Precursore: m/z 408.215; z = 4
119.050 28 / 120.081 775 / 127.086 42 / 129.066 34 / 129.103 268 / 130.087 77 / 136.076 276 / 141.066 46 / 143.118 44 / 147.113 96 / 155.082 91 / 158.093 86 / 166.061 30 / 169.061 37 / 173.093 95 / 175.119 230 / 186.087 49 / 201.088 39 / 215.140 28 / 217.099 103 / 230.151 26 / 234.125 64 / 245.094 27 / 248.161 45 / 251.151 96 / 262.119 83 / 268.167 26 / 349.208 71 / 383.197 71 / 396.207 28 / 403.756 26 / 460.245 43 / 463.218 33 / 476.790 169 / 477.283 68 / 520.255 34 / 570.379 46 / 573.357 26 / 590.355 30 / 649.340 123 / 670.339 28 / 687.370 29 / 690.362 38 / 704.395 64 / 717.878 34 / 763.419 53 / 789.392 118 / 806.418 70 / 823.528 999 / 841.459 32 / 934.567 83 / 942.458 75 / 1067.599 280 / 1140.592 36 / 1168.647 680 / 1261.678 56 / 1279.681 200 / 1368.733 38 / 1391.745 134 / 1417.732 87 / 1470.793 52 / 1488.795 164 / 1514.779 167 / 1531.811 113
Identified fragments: 175.119 = y1+, 570.379 = y5+, 823.528 = y7+, 476.790 = y8++, 1067.599 = y9+, 1168.647 = y10+, 1368.733 = y12+, 262.119 = b2+, 158.093 = y1-NH3+, 403.756 = y7-NH3++, 934.567 = y8-H2O+, 1279.681 = y11-H2O+, 245.094 = b2-NH3+, 234.125 = a2+, 127.086 = int(PG-CO), 155.082 = int(PG), 173.093 = int(AE-CO), 186.087 = int(NA), 201.088 = int(AE), 268.167 = int(PGL), 120.081 = immonium F
Candidate peptides:
#1 FNAETDEPRPGLKR: 99%
PTMs: none; Formula: C70H112N22O23; Calculated monoisotopic mass: 1628.8271 Da; Cleavages seen: 7 of 13; Source protein: Sulfurtransferase (sseA, A0A7H8UHI2); Protein positions: 180-193; Species: Enterobacter cloacae; Neutral mass: 1628.831 Da; Residues whose order the peaks leave open: F1-N2, A3-E4, P8-R9, P10-K13

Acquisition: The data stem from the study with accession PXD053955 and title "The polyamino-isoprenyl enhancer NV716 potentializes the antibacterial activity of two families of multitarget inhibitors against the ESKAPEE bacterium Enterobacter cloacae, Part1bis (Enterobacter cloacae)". The sample material stems from Enterobacter cloacae. Recorded for this sample: strain: ATCC 23355; material: cell lysate; extract: streptavidin enrichment of click-labelled proteins. The proteins were cleaved with trypsin. Data were collected on Q Exactive Plus. Fragments with a clear isotope pattern were recalculated as singly charged ions.